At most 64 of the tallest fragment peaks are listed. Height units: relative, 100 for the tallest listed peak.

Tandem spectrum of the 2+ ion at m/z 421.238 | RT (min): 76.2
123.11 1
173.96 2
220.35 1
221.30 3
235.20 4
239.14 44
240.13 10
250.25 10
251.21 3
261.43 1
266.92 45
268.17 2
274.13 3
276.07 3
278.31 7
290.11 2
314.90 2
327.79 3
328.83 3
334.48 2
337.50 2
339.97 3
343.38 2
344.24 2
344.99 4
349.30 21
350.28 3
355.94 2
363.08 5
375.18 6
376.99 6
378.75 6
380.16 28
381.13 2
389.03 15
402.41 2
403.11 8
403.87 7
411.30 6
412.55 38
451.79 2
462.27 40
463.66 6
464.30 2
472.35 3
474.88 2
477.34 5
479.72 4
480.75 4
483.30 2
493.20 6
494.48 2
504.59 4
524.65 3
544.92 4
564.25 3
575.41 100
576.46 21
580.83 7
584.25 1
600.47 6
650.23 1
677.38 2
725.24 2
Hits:
1. HPNIITF (confidence 70%)
Measured neutral mass: 840.461 Da
Annotated peaks: b5 = 575.41 | y2 = 266.92 | b4 = 462.27 | p-H2O^2 = 412.55 | y3 = 380.16 | b3 = 349.30 | b5 isotope = 576.46 | y4 = 493.20 | b2 = 235.20 | b3 isotope = 350.28 | y3 isotope = 381.13

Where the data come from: The sample comes from Homo sapiens. Conditions of this sample: strain: RERF-LC-KJ; material: cells; health: lung adenocarcinoma. Digestion protease: trypsin. Tandem mass spectra were obtained on LTQ Orbitrap by means of CID fragmentation. Expect fragment mass errors of up to 0.5 m/z.